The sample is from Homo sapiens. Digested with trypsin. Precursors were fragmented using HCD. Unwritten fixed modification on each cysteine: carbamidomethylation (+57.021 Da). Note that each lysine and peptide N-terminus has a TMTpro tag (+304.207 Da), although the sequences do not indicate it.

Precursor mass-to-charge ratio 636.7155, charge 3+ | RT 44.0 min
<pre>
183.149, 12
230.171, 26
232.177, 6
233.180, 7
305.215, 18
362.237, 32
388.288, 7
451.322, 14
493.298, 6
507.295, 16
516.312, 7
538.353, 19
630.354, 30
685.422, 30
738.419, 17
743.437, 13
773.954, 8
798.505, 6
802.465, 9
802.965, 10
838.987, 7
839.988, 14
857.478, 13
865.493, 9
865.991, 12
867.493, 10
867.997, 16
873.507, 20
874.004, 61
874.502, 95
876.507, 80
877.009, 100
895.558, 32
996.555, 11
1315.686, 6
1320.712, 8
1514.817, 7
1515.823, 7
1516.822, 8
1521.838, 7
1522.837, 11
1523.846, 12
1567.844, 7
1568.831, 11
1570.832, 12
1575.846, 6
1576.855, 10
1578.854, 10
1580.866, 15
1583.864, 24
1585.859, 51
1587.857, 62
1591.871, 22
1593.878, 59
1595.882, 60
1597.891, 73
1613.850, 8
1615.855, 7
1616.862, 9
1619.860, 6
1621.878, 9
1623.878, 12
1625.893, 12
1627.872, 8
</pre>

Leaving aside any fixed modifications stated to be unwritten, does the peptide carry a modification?
Nope.

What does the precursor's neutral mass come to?
The neutral mass is 1907.125 Da, from (m/z − 1.00728) × 3.

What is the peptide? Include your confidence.
* GPGNLNRPIFSK [99%]

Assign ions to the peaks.
305.215 = intact tag | 362.237 = b1 | 451.322 = y1 | 507.295 = b7 2+ | 516.312 = b3 | 538.353 = y2 | 630.354 = b4 | 685.422 = y3 | 743.437 = b5 | 773.954 = y11 2+ | 798.505 = y4 | 857.478 = b6 | 895.558 = y5 | 996.555 = b7-NH3